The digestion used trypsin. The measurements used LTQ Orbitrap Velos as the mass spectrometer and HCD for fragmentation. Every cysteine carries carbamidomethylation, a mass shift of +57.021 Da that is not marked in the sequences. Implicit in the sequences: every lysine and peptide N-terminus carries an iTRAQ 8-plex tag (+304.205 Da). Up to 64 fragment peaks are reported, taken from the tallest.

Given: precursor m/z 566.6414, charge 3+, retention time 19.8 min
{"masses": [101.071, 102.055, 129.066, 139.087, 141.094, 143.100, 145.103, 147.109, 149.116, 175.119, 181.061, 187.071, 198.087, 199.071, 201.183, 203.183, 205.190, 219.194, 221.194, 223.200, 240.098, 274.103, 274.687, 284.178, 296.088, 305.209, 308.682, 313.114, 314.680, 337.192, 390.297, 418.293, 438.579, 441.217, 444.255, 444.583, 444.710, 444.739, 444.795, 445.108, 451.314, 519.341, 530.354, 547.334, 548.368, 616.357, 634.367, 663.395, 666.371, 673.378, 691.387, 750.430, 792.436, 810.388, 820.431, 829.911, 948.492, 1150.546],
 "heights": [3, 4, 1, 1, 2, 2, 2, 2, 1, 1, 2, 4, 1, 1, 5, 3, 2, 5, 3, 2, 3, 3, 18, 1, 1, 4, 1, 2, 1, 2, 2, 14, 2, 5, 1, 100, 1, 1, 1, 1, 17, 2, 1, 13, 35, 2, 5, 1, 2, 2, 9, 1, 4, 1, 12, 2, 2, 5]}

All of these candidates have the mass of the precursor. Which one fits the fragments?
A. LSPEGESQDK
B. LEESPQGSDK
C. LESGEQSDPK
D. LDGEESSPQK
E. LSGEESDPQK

C, namely LESGEQSDPK. In terms of matched b and y ions, the counts are 2 for A, 3 for B, 12 for C, 2 for D and 4 for E.

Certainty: confident, 99%
Peak labels:
ion	m/z
imm(Q)	101.07
imm(E)	102.06
int(GE)	187.07
int(ESG)	274.10
y2^2	274.69
intact tag	305.21
a1	390.30
b1	418.29
y1	451.31
a2	519.34
y2-18	530.35
b2	547.33
y2	548.37
b3-18	616.36
b3	634.37
y3	663.40
b4-18	673.38
b4	691.39
y4	750.43
a5	792.44
b5	820.43
b6	948.49
b8	1150.55